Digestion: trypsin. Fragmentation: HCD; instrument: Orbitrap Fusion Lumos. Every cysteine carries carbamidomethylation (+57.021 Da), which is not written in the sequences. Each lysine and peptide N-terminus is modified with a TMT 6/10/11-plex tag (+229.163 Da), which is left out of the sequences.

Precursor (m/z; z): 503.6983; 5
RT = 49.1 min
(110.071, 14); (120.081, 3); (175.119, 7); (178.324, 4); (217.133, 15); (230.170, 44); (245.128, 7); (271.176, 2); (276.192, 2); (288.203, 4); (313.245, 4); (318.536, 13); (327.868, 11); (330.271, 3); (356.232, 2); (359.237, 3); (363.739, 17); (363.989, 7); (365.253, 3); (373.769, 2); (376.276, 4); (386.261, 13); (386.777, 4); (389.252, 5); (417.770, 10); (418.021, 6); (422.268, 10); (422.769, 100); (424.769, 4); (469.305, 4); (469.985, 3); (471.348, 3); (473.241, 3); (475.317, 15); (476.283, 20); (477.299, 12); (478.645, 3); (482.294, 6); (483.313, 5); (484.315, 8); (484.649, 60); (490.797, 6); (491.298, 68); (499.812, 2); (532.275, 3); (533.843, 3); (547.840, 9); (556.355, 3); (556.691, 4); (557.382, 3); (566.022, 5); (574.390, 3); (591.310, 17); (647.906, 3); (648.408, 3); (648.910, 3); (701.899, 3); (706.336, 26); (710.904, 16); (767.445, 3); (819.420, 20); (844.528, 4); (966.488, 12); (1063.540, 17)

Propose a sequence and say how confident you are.
* KAADHLKPFLDDSTLR 0.99

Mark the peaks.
{"175.119": "y1", "288.203": "y2", "389.252": "y3", "476.283": "y4", "591.310": "y5", "706.336": "y6", "819.420": "y7", "966.488": "y8", "1063.540": "y9", "532.275": "y9 2+", "710.904": "y10 2+", "767.445": "y11 2+", "365.253": "b3 2+", "844.528": "b4", "422.769": "b4 2+", "491.298": "b5 2+", "327.868": "b5 3+", "547.840": "b6 2+", "484.649": "b7 3+", "566.022": "b9 3+", "271.176": "y2-NH3", "701.899": "y10-H2O 2+", "482.294": "b5-H2O 2+", "217.133": "int. PF-CO", "245.128": "int. PF", "471.348": "int. LK", "473.241": "int. PFLD", "110.071": "imm(H)", "120.081": "imm(F)", "230.170": "tag ion"}

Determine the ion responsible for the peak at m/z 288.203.
m/z 288.203: y2, the last 2 residues (LR), charge 1+.

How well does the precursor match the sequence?
Calculated m/z: 503.6988; error: -0.9 ppm.

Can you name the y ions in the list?
y1, y2, y3, y4, y5, y6, y7, y8, y9, y10 and y11.